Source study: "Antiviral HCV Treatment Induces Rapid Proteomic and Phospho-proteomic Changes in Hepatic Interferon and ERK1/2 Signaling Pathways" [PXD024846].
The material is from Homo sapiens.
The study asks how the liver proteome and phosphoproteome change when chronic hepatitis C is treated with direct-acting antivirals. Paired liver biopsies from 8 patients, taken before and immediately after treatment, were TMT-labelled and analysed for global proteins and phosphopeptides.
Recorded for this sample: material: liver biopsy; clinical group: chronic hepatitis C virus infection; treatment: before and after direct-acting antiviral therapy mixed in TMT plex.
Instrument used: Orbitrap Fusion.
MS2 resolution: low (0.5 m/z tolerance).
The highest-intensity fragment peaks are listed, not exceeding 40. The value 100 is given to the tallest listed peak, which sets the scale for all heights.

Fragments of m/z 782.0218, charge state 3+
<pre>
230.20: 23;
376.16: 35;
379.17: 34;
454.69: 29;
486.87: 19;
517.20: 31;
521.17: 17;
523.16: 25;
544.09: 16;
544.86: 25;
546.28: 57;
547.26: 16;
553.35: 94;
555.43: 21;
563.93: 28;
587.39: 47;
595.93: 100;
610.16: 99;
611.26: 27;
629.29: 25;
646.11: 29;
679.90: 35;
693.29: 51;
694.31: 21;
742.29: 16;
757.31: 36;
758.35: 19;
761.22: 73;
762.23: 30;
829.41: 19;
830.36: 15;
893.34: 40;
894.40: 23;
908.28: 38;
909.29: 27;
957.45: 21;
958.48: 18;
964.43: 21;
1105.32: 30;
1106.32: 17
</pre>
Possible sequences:
1. (tmt)-ATDEDM(ox)QS(ph)LASLM(ox)SM(ox)K(tmt) - 95%
Mods: a TMT 6/10/11-plex tag on the N-terminus, oxidation on M6, phosphorylation on S8, oxidation on M13, oxidation on M15 and a TMT 6/10/11-plex tag on K16
Formula: C86[13C]8H161N20[15N]2O38PS3
Monoisotopic mass: 2343.0451 Da
Explained intensity: 49%
Bonds covered: 8 of 15
Protein: EH domain-binding protein 1 (EHBP1, Q8NDI1)
Taxon: Homo sapiens
Residues whose order the peaks leave open: A1-D3, E4-D5, Q7-A10, S11-L12
Fragment assignments:
<pre>
230.20: 23 "?";
376.16: 35 "y1";
379.17: 34 "y4²⁺";
454.69: 29 "b6²⁺";
486.87: 19 "?";
517.20: 31 "b3";
521.17: 17 "?";
523.16: 25 "y2";
544.09: 16 "?";
544.86: 25 "?";
546.28: 57 "?";
547.26: 16 "?";
553.35: 94 "b8-H3PO4²⁺";
555.43: 21 "?";
563.93: 28 "?";
587.39: 47 "?";
595.93: 100 "?";
610.16: 99 "y3";
611.26: 27 "y3 M+1";
629.29: 25 "?";
646.11: 29 "?";
679.90: 35 "?";
693.29: 51 "?";
694.31: 21 "?";
742.29: 16 "?";
757.31: 36 "y4";
758.35: 19 "y4 M+1";
761.22: 73 "b5";
762.23: 30 "b5 M+1";
829.41: 19 "?";
830.36: 15 "?";
893.34: 40 "?";
894.40: 23 "?";
908.28: 38 "b6";
909.29: 27 "b6 M+1";
957.45: 21 "y6";
958.48: 18 "?";
964.43: 21 "?";
1105.32: 30 "b8-H3PO4";
1106.32: 17 "b8-H3PO4 M+1"
</pre>